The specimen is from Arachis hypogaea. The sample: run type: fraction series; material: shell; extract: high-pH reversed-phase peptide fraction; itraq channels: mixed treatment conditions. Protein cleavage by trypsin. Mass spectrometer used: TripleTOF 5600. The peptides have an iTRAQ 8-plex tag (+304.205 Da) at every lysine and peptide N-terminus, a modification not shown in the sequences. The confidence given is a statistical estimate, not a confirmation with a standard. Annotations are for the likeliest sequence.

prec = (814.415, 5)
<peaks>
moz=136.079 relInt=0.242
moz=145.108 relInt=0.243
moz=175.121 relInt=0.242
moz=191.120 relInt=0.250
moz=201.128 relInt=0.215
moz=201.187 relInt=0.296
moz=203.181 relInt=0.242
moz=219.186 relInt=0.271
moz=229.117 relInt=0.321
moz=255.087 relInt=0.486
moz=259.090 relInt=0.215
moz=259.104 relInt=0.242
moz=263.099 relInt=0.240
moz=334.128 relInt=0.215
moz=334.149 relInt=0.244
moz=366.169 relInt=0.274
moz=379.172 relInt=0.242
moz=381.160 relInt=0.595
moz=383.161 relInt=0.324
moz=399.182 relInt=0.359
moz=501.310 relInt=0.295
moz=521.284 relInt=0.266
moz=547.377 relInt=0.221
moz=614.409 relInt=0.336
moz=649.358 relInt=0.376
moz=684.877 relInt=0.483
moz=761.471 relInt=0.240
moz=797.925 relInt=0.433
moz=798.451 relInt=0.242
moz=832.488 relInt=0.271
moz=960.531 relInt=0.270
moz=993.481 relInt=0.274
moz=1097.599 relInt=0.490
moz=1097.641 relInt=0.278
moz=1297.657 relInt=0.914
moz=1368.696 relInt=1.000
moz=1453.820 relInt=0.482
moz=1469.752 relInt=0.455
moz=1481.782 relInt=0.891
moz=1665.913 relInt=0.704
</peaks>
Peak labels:
175.12  y1
501.31  y4
521.28  b2
614.41  y5
649.36  b6 2+
684.88  b7 2+
761.47  y6
832.49  y7
1097.64  y9
1368.70  b7
1453.82  a8
1469.75  y12
1481.78  b8
1665.91  b10
Peptide candidates: {"SENKDDALLAFQIAFDLVENEHQAFLLNVR": 0.90}
Mods: only the fixed ones | Molecular formula: C169[13C]14H287N47[15N]2O55 | Intensity explained: 43% | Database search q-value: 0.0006